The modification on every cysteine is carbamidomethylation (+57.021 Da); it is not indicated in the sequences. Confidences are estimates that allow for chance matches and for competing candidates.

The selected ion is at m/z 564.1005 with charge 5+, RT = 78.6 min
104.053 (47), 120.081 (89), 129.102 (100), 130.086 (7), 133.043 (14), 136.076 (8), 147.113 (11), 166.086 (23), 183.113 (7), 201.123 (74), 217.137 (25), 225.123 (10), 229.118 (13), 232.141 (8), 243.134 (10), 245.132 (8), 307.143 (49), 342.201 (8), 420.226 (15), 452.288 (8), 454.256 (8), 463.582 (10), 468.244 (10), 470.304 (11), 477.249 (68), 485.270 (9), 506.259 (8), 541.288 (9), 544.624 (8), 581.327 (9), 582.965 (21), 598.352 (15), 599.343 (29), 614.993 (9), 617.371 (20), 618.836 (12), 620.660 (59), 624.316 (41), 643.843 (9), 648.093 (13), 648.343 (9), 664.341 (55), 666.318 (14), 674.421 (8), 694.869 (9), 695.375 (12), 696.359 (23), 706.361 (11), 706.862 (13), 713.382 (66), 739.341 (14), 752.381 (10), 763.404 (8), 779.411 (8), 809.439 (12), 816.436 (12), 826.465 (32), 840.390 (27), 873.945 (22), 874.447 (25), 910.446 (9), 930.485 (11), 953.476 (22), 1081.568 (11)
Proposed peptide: DLKLENLMLDKDGHIKITDFGLCK
Match confidence: 0.65
Lower-ranked matches: DIKLENLMLDKDGHIKITDFGLCK (0.35)
Peak annotations for the leading candidate: 129.102 = y(1)-H2O, 120.081 = Imm-F, 201.123 = a(2), 477.249 = y(4), 713.382 = b(6), 620.660 = y(16)^3, 664.341 = y(17)^3, 307.143 = y(2), 104.053 = Imm-M, 624.316 = y(5), 826.465 = b(7), 599.343 = b(5), 840.390 = y(7), 874.447 = y(15)^2 isotope, 217.137 = LM-CO internal, 696.359 = b(6)-NH3, 953.476 = y(8), 873.945 = y(15)^2, 582.965 = y(15)^3, 420.226 = y(3), 739.341 = y(6), 133.043 = Imm-C(cam), 706.862 = b(12)-NH3^2 isotope, 229.118 = b(2), 695.375 = b(6)-H2O, 816.436 = y(14)^2, 809.439 = b(7)-NH3, 706.361 = b(12)-NH3^2, 147.113 = y(1), 930.485 = y(16)^2, 1081.568 = y(9), 752.381 = y(13)^2, 243.134 = LE internal, 463.582 = y(12)^3, 225.123 = LE-H2O internal, 485.270 = KLEN internal, 541.288 = y(9)^2, 581.327 = b(5)-H2O, 694.869 = y(12)^2, 544.624 = y(14)^3, 245.132 = LM internal, 452.288 = b(4)-H2O, 130.086 = y(1)-NH3

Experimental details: The sample was obtained from Homo sapiens. Experimental condition: extract: whole proteome; method: triplex SILAC (light/medium/heavy), basic reversed-phase fractionation, Q Exactive; silac mix: light DMSO, medium lenalidomide 1 uM, heavy lenalidomide 10 uM; fraction: 01. Protease used: trypsin. Fragmentation mode: HCD.